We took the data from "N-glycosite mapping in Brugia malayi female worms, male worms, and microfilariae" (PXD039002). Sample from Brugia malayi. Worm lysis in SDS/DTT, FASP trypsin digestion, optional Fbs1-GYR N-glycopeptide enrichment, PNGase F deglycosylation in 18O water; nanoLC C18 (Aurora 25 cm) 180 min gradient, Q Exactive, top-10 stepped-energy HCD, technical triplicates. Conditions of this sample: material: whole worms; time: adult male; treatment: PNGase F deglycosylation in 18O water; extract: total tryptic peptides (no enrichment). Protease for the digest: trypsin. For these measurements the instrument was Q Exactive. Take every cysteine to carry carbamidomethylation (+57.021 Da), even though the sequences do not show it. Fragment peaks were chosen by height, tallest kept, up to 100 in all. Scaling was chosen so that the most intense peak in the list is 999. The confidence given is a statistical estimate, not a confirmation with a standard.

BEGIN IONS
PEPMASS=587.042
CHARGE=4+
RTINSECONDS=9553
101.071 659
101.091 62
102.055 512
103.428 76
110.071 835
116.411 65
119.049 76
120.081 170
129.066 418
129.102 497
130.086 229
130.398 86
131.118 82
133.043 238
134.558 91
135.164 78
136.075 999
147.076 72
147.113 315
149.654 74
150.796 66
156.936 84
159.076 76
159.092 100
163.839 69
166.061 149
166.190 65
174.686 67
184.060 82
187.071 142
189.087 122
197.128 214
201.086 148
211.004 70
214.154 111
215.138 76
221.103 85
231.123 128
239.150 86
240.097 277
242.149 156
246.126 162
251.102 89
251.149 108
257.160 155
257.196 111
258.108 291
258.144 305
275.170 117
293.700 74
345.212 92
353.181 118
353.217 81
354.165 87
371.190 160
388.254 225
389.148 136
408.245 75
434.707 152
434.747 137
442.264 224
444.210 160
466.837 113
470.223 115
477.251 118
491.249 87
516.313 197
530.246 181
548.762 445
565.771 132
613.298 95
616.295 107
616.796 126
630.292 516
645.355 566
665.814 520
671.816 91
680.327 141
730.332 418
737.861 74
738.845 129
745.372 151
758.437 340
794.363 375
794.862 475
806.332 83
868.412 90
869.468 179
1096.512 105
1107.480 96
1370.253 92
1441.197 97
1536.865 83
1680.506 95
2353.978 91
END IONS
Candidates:
  KKHQDACLDYAEQIEQLQK, probability 99%
Mods: only the fixed ones | Formula: C100H161N29O34S | Monoisotopic mass: 2344.1481 Da | Bonds covered: 13 of 18 | Order not shown by the fragments: H3-C7
Identified fragments: 136.075 [immonium Y]; 110.071 [immonium H]; 101.071 [immonium Q]; 645.355 [y5+]; 665.814 [b11++]; 630.292 [b10++]; 102.055 [immonium E]; 129.102 [b2++]; 794.862 [b13++ M+1]; 548.762 [b9++]; 730.332 [b12++]; 794.363 [b13++]; 758.437 [y6+]; 147.113 [y1+]; 258.144 [y2-NH3+]; 258.108 [internal-EQ]; 240.097 [internal-EQ-H2O]; 133.043 [immonium C(cam)]; 130.086 [y1-NH3+]; 388.254 [y3+]; 516.313 [y4+]; 869.468 [y7-NH3+]; 444.210 [b11+++]; 371.190 [internal-EQI]; 242.149 [internal-QI]; 257.160 [y2-H2O+]; 434.707 [b7++]; 201.086 [internal-AE]; 187.071 [internal-DA]; 434.747 [y7-H2O++]; 389.148 [internal-CLD]; 353.181 [internal-EQI-H2O]; 275.170 [y2+]; 214.154 [internal-QI-CO]; 257.196 [b2+]; 1096.512 [b9+]; 868.412 [b7+]; 491.249 [b8++]; 159.076 [internal-DA-CO]